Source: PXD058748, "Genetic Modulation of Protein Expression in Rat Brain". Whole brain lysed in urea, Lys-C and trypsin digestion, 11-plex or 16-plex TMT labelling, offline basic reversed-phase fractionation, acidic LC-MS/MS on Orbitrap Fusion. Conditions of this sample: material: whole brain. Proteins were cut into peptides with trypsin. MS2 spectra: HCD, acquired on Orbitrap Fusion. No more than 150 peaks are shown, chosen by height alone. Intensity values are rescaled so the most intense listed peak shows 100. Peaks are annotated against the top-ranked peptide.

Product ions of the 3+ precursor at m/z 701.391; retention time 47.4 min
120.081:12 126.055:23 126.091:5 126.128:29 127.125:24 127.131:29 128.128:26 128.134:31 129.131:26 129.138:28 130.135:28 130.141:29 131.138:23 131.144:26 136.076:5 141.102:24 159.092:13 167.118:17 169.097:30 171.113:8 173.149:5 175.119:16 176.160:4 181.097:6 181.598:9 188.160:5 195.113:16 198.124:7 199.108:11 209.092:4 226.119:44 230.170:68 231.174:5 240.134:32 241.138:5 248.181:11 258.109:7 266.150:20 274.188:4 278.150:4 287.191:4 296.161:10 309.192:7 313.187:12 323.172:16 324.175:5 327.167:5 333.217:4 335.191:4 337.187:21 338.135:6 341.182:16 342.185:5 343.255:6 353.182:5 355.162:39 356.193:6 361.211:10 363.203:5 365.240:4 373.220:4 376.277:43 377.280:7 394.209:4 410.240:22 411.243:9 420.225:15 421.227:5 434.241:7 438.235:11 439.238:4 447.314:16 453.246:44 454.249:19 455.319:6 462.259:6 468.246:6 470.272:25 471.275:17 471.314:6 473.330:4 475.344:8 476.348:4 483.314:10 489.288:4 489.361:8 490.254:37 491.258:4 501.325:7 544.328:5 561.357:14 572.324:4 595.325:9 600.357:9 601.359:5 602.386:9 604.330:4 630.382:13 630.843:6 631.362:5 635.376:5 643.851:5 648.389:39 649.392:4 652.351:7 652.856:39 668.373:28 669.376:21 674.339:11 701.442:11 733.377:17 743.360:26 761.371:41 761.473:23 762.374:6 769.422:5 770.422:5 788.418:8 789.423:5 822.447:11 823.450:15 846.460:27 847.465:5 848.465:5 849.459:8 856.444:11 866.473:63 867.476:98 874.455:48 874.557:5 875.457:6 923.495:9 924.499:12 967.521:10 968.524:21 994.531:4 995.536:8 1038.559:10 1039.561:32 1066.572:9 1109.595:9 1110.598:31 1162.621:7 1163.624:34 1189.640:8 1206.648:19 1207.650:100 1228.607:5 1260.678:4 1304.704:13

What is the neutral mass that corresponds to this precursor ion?
2101.151 Da, from (m/z − 1.00728) × 3.

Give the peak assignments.
376.28 -> y1 | 447.31 -> y2 | 561.36 -> y3 | 648.39 -> y4 | 761.47 -> y5 | 874.56 -> y6 | 361.21 -> b1 | 490.25 -> b2 | 674.34 -> b4 | 761.37 -> b5 | 874.46 -> b6 | 1228.61 -> b9 | 544.33 -> y3-NH3 | 630.38 -> y4-H2O | 631.36 -> y4-NH3 | 743.36 -> b5-H2O | 856.44 -> b6-H2O | 333.22 -> a1 | 462.26 -> a2 | 733.38 -> a5 | 846.46 -> a6 | 355.16 -> int PQE | 468.25 -> int LPQE | 230.17 -> intact tag | 126.13 -> reporter ion | 127.13 -> reporter ion | 127.13 -> reporter ion | 128.13 -> reporter ion | 128.13 -> reporter ion | 129.13 -> reporter ion | 129.14 -> reporter ion | 130.14 -> reporter ion | 130.14 -> reporter ion | 131.14 -> reporter ion | 131.14 -> reporter ion | 231.17 -> intact tag isotope | 377.28 -> y1 isotope | 491.26 -> b2 isotope | 649.39 -> y4 isotope | 762.37 -> b5 isotope | 847.47 -> a6 isotope | 848.47 -> a6 2nd isotope | 875.46 -> b6 isotope

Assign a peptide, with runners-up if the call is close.
[TMT6plex]-MEPSSLPQEIISNAK[TMT6plex] 99%

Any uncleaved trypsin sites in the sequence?
No missed cleavages.

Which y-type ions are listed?
y1, y2, y3, y4, y5 and y6.

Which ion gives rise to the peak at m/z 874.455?
m/z 874.455 is identified as b6, representing the first 6 residues (MEPSSL), charge 1+.

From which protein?
Voltage-dependent R-type calcium channel subunit alpha-1E (Cacna1e, Q07652), residues 1854 to 1868.